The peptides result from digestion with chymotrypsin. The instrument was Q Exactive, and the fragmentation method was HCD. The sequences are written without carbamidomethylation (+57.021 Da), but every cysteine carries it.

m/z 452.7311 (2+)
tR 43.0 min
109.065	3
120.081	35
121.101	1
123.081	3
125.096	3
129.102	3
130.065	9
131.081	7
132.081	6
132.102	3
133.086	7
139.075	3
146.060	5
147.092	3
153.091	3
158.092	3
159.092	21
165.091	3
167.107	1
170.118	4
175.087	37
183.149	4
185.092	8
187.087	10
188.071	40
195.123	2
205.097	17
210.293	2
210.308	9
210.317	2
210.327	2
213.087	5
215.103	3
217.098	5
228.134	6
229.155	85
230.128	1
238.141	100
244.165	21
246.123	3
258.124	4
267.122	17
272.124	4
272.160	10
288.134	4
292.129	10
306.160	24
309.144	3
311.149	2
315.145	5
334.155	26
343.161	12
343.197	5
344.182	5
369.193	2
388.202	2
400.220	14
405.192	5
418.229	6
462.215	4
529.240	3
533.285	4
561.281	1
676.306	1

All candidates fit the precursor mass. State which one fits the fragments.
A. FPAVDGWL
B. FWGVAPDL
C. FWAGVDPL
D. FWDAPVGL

Best fit: C

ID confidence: 99%
Ions assigned: 229.155 is y2, 120.081 is imm(F), 334.155 is b2, 306.160 is a2, 159.092 is imm(W), 343.161 is int(AGVD), 228.134 is int(AGV), 344.182 is y3, 405.192 is b3, 315.145 is int(WAG), 462.215 is b4, 533.285 is a5, 272.124 is int(GVD), 132.102 is y1, 676.306 is b6, 561.281 is b5